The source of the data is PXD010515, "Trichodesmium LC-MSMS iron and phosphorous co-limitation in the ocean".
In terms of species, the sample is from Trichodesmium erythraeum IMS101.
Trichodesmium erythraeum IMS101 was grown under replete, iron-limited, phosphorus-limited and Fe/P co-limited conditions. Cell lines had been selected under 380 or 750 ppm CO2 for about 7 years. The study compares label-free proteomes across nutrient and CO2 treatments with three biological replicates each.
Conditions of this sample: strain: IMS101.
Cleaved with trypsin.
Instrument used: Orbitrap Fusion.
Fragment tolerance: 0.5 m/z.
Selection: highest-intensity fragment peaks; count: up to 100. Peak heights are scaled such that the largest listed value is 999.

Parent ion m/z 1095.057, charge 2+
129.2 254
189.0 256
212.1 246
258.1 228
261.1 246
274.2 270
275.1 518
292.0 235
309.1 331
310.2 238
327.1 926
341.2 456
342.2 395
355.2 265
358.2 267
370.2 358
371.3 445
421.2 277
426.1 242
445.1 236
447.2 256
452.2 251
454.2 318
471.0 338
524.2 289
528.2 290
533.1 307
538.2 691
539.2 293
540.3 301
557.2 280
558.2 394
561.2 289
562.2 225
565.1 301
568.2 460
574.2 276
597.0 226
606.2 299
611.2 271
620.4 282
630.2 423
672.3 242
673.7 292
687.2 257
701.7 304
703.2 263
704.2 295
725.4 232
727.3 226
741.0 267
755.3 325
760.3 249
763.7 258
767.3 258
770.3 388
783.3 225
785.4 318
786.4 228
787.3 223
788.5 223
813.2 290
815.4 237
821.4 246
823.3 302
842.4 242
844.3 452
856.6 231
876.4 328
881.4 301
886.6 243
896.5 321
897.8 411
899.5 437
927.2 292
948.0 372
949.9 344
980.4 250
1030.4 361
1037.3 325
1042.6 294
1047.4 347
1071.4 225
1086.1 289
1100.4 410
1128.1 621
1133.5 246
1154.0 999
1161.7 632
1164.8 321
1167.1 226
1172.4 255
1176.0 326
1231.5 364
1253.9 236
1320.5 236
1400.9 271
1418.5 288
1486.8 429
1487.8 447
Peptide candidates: {"ESQQTEPAYLEQINGLLQK": "highly likely"}
Modifications: none; Monoisotopic mass: 2188.1012 Da; Matched intensity: 21%; Backbone bonds with an ion: 8 of 18; Residues whose order the peaks leave open: S2-T5, P7-L10, E11-Q12, G15-L17, Q18-K19
Peak assignments: 189.0: a2, 258.1: y2-NH3, 275.1: y2, 327.1: b3-H2O, 370.2: y3-H2O, 445.1: a4, 540.3: y5-H2O, 557.2: b5-NH3, 558.2: y5, 574.2: b5, 672.3: y6, 703.2: b6, 783.3: b7-NH3, 785.4: y7, 1030.4: y18++, 1042.6: y9, 1086.1: prec-H2O++, 1486.8: y13, 1487.8: y13 iso1